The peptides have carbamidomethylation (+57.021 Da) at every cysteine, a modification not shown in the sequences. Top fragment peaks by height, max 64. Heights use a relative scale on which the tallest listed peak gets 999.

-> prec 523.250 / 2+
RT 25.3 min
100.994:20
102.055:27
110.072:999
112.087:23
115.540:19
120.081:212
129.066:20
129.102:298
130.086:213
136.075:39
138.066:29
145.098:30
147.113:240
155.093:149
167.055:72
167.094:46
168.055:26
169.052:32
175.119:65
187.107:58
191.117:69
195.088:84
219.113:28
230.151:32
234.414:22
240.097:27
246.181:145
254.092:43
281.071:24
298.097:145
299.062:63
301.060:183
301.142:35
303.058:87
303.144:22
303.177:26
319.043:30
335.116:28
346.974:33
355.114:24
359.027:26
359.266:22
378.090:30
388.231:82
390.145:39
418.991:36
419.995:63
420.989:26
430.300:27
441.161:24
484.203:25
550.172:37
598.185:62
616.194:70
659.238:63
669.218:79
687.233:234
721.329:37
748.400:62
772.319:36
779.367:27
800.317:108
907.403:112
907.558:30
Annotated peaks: 147.113 = y(1) | 246.181 = y(2) | 359.266 = y(3) | 430.300 = y(4) | 748.400 = y(7) | 298.097 = b(2) | 355.114 = b(3) | 616.194 = b(5) | 687.233 = b(6) | 800.317 = b(7) | 129.102 = y(1)-18 | 130.086 = y(1)-17 | 598.185 = b(5)-18 | 669.218 = b(6)-18 | 335.116 = b(6)-18^2 | 659.238 = a(6) | 772.319 = a(7) | 378.090 = int CGC | 390.145 = int GCTA | 110.072 = Imm-H
Sequence: HCGCTAIVK, very high, 99%
PTMs: only the fixed ones | Elemental formula: C42H72N14O13S2 | Measured neutral mass: 1044.485 Da

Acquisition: Biological source: Arabidopsis thaliana. Recorded for this sample: genotype: FER-GFP transgenic; treatment: FER-GFP pull-down. The proteins had been digested by trypsin. Spectra from Q Exactive Plus, fragmentation method HCD.